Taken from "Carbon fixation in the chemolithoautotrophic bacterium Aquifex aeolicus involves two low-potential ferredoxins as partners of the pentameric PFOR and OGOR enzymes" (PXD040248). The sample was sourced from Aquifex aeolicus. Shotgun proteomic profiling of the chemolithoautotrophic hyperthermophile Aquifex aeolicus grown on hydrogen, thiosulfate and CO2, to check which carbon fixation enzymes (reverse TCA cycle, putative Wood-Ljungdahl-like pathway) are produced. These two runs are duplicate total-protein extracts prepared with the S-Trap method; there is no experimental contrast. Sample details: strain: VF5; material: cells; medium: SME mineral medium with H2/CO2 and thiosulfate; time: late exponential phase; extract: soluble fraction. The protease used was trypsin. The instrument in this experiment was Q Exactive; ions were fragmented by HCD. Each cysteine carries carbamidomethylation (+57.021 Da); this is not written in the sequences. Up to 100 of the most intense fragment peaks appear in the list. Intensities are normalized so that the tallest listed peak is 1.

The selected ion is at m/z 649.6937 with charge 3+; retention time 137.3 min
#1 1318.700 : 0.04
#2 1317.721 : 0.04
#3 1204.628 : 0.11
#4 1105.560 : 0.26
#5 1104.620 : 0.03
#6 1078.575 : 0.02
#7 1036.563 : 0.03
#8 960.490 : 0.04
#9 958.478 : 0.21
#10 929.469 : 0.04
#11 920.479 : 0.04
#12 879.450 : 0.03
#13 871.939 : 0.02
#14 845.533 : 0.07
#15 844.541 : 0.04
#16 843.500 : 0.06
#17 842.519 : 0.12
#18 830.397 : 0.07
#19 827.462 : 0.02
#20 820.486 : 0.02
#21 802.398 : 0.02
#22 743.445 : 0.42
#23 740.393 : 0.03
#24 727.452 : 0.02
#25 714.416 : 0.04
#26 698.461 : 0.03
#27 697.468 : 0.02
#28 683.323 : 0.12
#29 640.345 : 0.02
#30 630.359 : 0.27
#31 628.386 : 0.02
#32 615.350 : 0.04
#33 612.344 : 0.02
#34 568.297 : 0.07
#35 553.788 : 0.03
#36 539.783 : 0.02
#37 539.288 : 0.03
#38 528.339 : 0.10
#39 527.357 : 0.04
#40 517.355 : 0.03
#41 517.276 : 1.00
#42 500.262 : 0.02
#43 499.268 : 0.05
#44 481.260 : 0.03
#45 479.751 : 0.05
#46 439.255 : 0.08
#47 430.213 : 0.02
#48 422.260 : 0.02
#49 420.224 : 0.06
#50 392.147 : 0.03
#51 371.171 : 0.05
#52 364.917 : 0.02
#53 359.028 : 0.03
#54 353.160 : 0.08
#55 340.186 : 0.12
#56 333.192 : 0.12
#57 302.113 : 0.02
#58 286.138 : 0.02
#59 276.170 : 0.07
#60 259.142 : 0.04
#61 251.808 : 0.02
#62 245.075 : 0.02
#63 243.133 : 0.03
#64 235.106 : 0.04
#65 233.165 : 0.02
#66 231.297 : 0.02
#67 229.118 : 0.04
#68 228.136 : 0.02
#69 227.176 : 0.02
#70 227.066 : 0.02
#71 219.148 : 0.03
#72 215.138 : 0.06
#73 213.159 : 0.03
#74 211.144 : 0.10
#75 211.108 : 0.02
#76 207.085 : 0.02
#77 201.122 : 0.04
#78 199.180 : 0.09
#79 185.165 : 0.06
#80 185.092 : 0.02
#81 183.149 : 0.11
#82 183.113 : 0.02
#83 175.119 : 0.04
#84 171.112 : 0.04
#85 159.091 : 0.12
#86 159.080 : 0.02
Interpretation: FKPIEVEDFVIIPSWK
Reliability: very high, 99%
Monoisotopic mass: 1946.0553 Da
Precursor error: +2.0 ppm
Matched intensity: 75%
Cleavages seen: 11 of 15
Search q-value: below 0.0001
Source protein: Ribosomal protein L11 methyltransferase (prmA, O67870)
Fragment matches: 159.091 W immonium; 183.149 int(PI-CO); 185.092 int(PS); 185.165 int(VI-CO); 199.180 int(II-CO); 201.122 int(EV-CO); 211.108 int(EV-H2O); 211.144 int(PI); 213.159 int(VI); 215.138 int(IE-CO); 227.066 int(ED-H2O); 227.176 int(II); 229.118 int(EV); 243.133 int(IE); 245.075 int(ED); 259.142 y4²⁺; 276.170 b2; 333.192 y2; 340.186 int(PIE); 353.160 int(PSW-H2O); 371.171 int(PSW); 392.147 int(EDF); 420.224 y3; 439.255 int(PIEV); 479.751 b8²⁺; 499.268 y4-H2O; 517.276 y4; 568.297 int(PIEVE); 612.344 y5-H2O; 615.350 b5; 630.359 y5; 683.323 int(PIEVED); 714.416 b6; 743.445 y6; 842.519 y7; 958.478 b8; 1104.620 y9; 1105.560 b9; 1204.628 b10; 1317.721 b11